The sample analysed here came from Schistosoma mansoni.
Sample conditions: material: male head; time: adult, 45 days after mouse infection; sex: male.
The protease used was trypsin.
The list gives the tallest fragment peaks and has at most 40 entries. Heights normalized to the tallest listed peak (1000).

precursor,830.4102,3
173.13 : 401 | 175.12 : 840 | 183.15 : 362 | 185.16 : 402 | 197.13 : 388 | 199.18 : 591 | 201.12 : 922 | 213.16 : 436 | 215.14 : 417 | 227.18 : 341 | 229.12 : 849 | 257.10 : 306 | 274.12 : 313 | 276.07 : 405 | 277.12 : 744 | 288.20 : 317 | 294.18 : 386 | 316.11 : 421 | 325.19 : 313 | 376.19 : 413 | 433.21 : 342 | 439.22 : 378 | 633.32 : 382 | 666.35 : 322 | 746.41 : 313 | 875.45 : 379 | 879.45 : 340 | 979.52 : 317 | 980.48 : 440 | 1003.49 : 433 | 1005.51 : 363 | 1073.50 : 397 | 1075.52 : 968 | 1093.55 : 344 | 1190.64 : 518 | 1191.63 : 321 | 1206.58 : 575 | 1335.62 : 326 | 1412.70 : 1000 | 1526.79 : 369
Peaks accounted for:
y12: 1412.70
y2: 294.18
b2: 274.12
Matches: {"LC(cam)DEAFEVLGFNDDEKLSLFK": "60%", "something else": "40%"}